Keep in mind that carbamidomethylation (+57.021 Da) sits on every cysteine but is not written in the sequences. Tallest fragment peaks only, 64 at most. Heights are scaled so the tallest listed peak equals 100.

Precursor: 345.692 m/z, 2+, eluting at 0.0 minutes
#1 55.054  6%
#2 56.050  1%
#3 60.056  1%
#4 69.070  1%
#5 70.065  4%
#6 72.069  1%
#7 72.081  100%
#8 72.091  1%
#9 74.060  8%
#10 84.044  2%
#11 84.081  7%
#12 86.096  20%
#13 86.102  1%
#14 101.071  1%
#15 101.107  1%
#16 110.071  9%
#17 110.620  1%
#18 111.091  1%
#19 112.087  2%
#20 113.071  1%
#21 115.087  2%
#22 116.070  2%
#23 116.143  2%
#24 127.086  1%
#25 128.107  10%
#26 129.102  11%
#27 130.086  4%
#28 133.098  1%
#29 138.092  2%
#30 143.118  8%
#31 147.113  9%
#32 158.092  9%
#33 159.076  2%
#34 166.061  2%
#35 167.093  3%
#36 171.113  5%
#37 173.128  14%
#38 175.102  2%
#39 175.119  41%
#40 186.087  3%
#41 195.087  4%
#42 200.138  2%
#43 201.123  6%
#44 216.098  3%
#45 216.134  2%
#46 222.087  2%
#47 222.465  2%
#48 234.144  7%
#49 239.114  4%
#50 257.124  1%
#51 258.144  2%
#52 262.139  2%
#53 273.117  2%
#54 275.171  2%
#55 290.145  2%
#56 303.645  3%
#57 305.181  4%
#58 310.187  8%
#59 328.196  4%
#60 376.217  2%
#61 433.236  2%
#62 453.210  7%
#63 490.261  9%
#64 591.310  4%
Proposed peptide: VTGGAASK (very strong)
PTMs: none; Chemical formula: C28H51N9O11; Theoretical neutral mass: 689.3708 Da; Share of listed intensity explained: 52%; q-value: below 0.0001; Order taken from the database: none
Peak identities:
147.113	y1
234.144	y2
305.181	y3
376.217	y4
433.236	y5
490.261	y6
591.310	y7
201.123	b2
258.144	b3
129.102	y1-H2O
130.086	y1-NH3
216.134	y2-H2O
173.128	a2
159.076	int(TG)
186.087	int(GGA)
216.098	int(TGG)
257.124	int(GGAA)
72.081	imm V
74.060	imm T
84.081	imm K-NH3
101.107	imm K

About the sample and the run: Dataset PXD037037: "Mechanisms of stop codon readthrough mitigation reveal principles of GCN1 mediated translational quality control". Organisms in this study: Caenorhabditis elegans and Homo sapiens. The study examines how metazoan cells clear proteins made by stop codon readthrough into the 3′UTR, involving the BAG6 chaperone complex and the ribosome collision sensor GCN1. Proteomics covers affinity pull-downs (GFP-Trap interactome and mRNA pull-down of a YFP reporter) from C. elegans and samples from human HEK293 cells. The peptides come from proteins digested with trypsin. Spectra were acquired by HCD fragmentation; the instrument was Q Exactive HF.